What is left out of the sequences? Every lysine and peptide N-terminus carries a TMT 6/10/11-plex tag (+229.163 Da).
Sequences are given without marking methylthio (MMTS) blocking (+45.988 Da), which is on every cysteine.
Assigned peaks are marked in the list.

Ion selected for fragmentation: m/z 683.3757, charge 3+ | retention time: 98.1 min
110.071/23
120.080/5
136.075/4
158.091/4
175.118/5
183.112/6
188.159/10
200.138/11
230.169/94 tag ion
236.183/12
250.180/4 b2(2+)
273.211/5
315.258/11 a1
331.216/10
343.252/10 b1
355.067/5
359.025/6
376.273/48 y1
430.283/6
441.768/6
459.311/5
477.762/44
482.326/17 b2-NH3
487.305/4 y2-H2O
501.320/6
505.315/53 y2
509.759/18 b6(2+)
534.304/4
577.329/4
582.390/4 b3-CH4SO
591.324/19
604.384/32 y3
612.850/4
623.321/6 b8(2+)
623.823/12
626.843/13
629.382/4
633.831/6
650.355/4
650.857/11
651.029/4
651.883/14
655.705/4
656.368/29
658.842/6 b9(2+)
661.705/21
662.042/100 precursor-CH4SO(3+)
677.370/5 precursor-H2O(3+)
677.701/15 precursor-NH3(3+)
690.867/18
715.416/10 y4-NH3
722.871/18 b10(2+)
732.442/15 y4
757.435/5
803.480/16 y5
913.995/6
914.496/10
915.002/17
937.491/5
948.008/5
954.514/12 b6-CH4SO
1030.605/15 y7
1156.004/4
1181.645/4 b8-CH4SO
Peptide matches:
  LRM[+15.9949]QEDLNAQVEK 99%
Modified residues: oxidation on M3 | Formula: C81[13C]8H152N22[15N]2O28S | Precursor mass error: -4.1 ppm | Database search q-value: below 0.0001 | Precursor neutral mass: 2047.105 Da | Stretches of unproven order: M3-D6, L7-N8

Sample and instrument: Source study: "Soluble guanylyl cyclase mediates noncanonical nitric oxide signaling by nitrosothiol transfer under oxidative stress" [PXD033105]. Species in the dataset: Mus musculus and Rattus norvegicus. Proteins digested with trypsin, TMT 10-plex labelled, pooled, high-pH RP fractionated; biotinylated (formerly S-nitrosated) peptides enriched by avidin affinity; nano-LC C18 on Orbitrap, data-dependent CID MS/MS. Protein digestion was performed with trypsin. The mass spectrometer was Q Exactive HF.